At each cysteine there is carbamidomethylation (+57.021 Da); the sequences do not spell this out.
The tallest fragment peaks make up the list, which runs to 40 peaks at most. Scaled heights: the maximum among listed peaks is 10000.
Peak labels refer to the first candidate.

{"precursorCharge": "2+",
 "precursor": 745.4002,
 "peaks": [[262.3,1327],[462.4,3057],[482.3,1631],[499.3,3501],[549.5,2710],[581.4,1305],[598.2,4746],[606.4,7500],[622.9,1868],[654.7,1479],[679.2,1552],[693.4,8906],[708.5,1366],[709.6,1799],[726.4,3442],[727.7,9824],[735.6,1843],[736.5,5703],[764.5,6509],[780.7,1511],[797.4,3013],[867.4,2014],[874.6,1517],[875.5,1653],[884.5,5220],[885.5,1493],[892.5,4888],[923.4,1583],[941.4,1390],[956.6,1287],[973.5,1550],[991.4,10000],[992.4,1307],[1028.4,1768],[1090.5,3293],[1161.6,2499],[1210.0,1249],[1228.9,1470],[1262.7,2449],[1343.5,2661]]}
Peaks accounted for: y2 = 262.3 | y4 = 462.4 | b5-NH3 = 482.3 | b5 = 499.3 | y5 = 549.5 | b6-NH3 or y12²⁺ = 581.4 | b6 = 598.2 | y6 = 606.4 | y13-H2O²⁺ = 622.9 | y7 = 693.4 | b7-H2O = 708.5 | b7 = 726.4 | prec-H2O²⁺ = 736.5 | y8 = 764.5 | b8 = 797.4 | b9-NH3 = 867.4 | y9-NH3 = 875.5 | b9 = 884.5 | b9 iso1 = 885.5 | y9 = 892.5 | b10-H2O = 923.4 | b10 = 941.4 | y10-H2O = 973.5 | y10 = 991.4 | y10 iso1 = 992.4 | b11 = 1028.4 | y11 = 1090.5 | y12 = 1161.6 | b13 = 1228.9 | y13 = 1262.7 | b14 = 1343.5
Putative peptide: NLTAVVQASGSSLDK (99%)
Mods: none
Elemental formula: C62H108N18O24
Precursor error: +5.0 ppm
Matched intensity: 82%
Cleavages seen: 12 of 14
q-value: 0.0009
Source protein: YjgF-like protein (M408DRAFT_6517, A0A0C3B5V0)
Taxon: Serendipita vermifera
Measured neutral mass: 1488.786 Da

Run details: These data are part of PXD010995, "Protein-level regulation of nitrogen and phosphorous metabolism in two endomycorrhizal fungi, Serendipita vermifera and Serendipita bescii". The material is from Serendipita vermifera MAFF 305830. Fungal material lysed in SDS buffer, proteins TCA-precipitated, denatured, reduced and trypsin-digested; peptides analysed by two-dimensional LC-MS/MS on an LTQ Orbitrap. The sample: method: 2D LC-MS/MS, LTQ Orbitrap. Enzyme: trypsin. The fragment scans are low resolution (about ±0.5 m/z).